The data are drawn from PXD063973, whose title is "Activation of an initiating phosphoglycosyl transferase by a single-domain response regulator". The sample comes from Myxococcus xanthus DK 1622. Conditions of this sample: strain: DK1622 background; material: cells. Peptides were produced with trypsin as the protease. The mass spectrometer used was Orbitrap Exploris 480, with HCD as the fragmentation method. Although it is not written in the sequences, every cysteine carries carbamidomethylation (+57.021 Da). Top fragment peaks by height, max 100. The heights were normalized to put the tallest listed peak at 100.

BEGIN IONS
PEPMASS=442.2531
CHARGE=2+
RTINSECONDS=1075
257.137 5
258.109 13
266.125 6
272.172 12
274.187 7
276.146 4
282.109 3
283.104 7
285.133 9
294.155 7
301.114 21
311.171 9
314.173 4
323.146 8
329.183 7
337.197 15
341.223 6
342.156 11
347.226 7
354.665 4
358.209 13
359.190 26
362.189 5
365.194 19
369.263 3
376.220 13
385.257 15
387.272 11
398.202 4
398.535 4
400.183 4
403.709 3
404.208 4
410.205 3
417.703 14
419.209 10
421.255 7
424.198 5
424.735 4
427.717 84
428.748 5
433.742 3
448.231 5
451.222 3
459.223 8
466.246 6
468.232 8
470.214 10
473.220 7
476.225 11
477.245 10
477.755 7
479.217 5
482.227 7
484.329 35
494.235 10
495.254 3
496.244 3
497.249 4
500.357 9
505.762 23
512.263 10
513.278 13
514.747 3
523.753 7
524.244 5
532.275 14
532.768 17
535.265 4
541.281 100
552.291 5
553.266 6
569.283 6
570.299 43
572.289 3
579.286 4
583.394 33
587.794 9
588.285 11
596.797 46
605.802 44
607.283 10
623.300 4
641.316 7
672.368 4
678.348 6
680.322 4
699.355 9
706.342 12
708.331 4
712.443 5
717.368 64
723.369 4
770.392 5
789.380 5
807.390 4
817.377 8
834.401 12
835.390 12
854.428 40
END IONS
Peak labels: {"272.17": "y2 +RP", "385.26": "y3 +I", "484.33": "y4 +V", "583.39": "y5 +V", "301.11": "b3 +DGQ", "400.18": "b4 +V", "283.10": "b3-H2O", "482.23": "b5-NH3", "433.74": "precursor-NH3++"}
Interpretation: DGQVVIRP
Estimated probability: 45%
Alternative assignments: something else (prob. 55%)